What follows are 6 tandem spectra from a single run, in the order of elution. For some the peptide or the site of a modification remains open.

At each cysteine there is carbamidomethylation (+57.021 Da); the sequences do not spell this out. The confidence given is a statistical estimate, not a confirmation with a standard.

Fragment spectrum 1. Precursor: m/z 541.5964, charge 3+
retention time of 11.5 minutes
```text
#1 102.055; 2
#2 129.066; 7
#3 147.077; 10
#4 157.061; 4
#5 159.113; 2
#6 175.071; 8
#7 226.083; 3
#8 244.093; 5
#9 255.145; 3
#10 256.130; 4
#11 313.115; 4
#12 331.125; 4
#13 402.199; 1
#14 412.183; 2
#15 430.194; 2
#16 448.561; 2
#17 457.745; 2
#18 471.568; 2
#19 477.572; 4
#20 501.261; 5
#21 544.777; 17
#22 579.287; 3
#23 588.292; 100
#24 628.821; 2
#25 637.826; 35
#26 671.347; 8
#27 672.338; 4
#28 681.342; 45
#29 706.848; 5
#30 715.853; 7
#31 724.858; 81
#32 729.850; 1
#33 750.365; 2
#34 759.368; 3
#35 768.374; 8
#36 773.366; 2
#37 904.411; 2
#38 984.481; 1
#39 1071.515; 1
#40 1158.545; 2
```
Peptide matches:
* SSSSVSSSSRPSSQPR - 0.99
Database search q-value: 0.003
Precursor neutral mass: 1621.767 Da
Termini: one end was not made by the enzyme
Residues the ladder does not order: S9-R10, P11-R16
What each peak is: a2 = 147.077 | b2-H2O = 157.061 | b2 = 175.071 | b3-H2O = 244.093 | y2-NH3 = 255.145 | b4-H2O = 331.125 | b5-H2O = 430.194 | y8^2+ = 457.745 | y9^2+ = 501.261 | y10^2+ = 544.777 | y11-H2O^2+ = 579.287 | y11^2+ = 588.292 | y12-H2O^2+ = 628.821 | y12^2+ = 637.826 | y6 = 671.347 | y13-H2O^2+ = 672.338 | y13^2+ = 681.342 | y14-H2O^2+ = 715.853 | y14^2+ = 724.858 | y15-H2O^2+ = 759.368 | y15^2+ = 768.374 | y9-NH3 = 984.481 | y10-NH3 = 1071.515 | y11-NH3 = 1158.545

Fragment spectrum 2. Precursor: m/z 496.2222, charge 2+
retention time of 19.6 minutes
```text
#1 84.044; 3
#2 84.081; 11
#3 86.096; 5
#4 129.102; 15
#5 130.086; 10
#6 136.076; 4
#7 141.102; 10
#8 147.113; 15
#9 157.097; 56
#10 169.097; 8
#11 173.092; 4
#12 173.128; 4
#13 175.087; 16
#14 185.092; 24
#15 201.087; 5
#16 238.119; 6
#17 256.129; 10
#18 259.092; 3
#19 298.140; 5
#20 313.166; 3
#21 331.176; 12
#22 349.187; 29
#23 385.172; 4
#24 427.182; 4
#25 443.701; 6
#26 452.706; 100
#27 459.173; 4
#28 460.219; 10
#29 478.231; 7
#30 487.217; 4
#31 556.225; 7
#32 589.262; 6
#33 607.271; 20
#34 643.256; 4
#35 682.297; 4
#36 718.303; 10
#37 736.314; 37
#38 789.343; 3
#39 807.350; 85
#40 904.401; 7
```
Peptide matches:
* SPAEEEW[Oxidation]K - 0.90
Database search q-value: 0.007
Precursor neutral mass: 990.430 Da
Residues the ladder does not order: none
What each peak is: immonium E-H2O = 84.044 | immonium K-NH3 = 84.081 | y1-H2O = 129.102 | y1-NH3 = 130.086 | int PA-CO = 141.102 | y1 = 147.113 | a2 = 157.097 | int PA = 169.097 | int AE-CO = 173.092 | b2 = 185.092 | int AE = 201.087 | b3-H2O = 238.119 | b3 = 256.129 | int EE = 259.092 | int PAE = 298.140 | y2-H2O = 331.176 | y2 = 349.187 | b4 = 385.172 | int PAEE = 427.182 | y7-H2O^2+ = 443.701 | y7^2+ = 452.706 | int AEEE = 459.173 | y3-H2O = 460.219 | y3 = 478.231 | p-H2O^2+ = 487.217 | int PAEEE = 556.225 | y4-H2O = 589.262 | y4 = 607.271 | b6 = 643.256 | y5-H2O = 718.303 | y5 = 736.314 | y6-H2O = 789.343 | y6 = 807.350 | y7 = 904.401

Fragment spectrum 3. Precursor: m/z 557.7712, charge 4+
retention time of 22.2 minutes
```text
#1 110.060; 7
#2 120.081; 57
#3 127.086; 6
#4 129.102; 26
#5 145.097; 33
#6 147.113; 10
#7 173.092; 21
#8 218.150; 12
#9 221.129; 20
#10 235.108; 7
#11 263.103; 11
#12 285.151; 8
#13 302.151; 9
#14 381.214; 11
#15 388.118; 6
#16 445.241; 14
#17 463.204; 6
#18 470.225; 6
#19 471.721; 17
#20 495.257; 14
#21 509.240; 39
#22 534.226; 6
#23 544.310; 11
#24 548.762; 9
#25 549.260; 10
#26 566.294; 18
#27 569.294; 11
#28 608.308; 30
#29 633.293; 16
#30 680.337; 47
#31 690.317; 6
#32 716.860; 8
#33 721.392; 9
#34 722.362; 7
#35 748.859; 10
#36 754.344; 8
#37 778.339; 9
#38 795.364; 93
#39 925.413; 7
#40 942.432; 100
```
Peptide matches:
* VKEEM[Dioxidation]VDEMKQQLVSM[Oxidation]QK - 0.20
* VKEEMVDEM[Dioxidation]KQQLVSM[Oxidation]QK - 0.20
Precursor neutral mass: 2227.056 Da
What each peak is (first sequence): y1-H2O = 129.102 | y1 = 147.113 | y4-CH4SO = 445.241 | y4 = 509.240 | y5-CH4SO = 544.310 | y5 = 608.308 | b11^2+ = 690.317 | y6 = 721.392 | b12^2+ = 754.344

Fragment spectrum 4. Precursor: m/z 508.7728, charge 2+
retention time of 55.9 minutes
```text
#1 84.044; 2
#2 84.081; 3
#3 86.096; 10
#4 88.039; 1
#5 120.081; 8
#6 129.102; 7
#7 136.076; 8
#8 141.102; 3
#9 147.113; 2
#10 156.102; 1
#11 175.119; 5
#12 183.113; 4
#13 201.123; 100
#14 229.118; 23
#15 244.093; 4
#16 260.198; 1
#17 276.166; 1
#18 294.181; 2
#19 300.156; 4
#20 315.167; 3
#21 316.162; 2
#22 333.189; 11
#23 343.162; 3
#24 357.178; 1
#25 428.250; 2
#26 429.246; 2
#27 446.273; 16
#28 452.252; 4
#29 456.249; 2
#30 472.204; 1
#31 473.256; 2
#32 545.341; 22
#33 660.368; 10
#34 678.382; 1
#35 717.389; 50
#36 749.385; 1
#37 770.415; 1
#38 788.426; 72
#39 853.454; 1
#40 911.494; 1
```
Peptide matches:
* N[Deamidated]LAGDVIGTR - 0.98
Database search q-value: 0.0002
Precursor neutral mass: 1015.531 Da
Residues the ladder does not order: N1-L2
What each peak is: immonium L/I = 86.096 | a1 = 88.039 | y1 = 175.119 | a2 = 201.123 | b2 = 229.118 | int AGD = 244.093 | y2 = 276.166 | b3 = 300.156 | y3-NH3 = 316.162 | y3 = 333.189 | int AGDV = 343.162 | b4 = 357.178 | y4-NH3 = 429.246 | y4 = 446.273 | b5 = 472.204 | y5 = 545.341 | y6 = 660.368 | y7 = 717.389 | y8-H2O = 770.415 | y8 = 788.426

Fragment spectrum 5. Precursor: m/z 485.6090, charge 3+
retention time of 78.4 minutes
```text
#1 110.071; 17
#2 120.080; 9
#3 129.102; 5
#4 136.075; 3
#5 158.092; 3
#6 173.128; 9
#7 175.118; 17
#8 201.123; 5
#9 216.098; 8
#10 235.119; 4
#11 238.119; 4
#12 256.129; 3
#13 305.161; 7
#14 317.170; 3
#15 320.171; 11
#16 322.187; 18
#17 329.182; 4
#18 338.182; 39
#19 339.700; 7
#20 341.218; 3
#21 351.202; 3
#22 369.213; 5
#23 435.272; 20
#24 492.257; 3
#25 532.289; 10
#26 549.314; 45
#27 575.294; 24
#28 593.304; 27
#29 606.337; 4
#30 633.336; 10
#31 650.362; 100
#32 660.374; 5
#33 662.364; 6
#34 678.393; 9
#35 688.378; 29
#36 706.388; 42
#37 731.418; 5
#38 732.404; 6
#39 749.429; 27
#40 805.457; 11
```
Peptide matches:
* SLHPGTIVTNLFR - 0.99
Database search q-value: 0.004
Precursor neutral mass: 1453.805 Da
Termini: one end was not made by the enzyme
Residues the ladder does not order: S1-L2, P4-G5
What each peak is: immonium H = 110.071 | immonium F = 120.080 | y1-NH3 = 158.092 | a2 = 173.128 | y1 = 175.118 | b2 = 201.123 | int TN = 216.098 | int HP = 235.119 | int PGT-H2O = 238.119 | int PGT = 256.129 | y2-NH3 = 305.161 | y5-NH3^2+ = 317.170 | b3-H2O = 320.171 | y2 = 322.187 | int TNL = 329.182 | b3 = 338.182 | int PGTI = 369.213 | y3 = 435.272 | b5 = 492.257 | y4-NH3 = 532.289 | y4 = 549.314 | b6-H2O = 575.294 | b6 = 593.304 | y5-NH3 = 633.336 | y5 = 650.362 | a7 = 678.393 | b7-H2O = 688.378 | b7 = 706.388 | y6-H2O = 731.418 | y6-NH3 = 732.404 | y6 = 749.429 | b8 = 805.457

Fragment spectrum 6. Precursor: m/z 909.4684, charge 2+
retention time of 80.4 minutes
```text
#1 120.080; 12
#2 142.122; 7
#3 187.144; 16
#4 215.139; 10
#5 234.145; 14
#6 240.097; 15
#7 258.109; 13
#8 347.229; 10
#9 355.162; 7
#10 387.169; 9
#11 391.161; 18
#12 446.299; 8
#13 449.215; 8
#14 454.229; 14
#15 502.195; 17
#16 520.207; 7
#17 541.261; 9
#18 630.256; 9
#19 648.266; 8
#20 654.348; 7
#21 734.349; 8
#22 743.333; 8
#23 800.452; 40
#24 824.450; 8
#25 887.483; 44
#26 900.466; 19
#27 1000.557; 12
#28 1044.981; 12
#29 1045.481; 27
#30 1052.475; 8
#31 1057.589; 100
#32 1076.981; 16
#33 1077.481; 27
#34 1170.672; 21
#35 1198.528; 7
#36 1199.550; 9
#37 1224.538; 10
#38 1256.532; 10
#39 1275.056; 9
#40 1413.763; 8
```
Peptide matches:
* Q[Deamidated]QFDQIGLSPQEVISK - 0.95
Precursor neutral mass: 1816.922 Da
Residues the ladder does not order: Q1-Q2, P10-E12, S15-K16
What each peak is: immonium F = 120.080 | y2 = 234.145 | b2-H2O = 240.097 | b2 = 258.109 | y3 = 347.229 | int PQE = 355.162 | b3-H2O = 387.169 | int QFD = 391.161 | y4 = 446.299 | int PQEV = 454.229 | b4-H2O = 502.195 | b4 = 520.207 | b5-H2O = 630.256 | b5 = 648.266 | int PQEVIS = 654.348 | b6-H2O = 743.333 | y7 = 800.452 | y8 = 887.483 | p-H2O^2+ = 900.466 | y9 = 1000.557 | y10 = 1057.589 | y11 = 1170.672 | y13 = 1413.763

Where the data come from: Taxonomy: Lathyrus oleraceus. Digest: trypsin. Data acquired on Orbitrap Eclipse.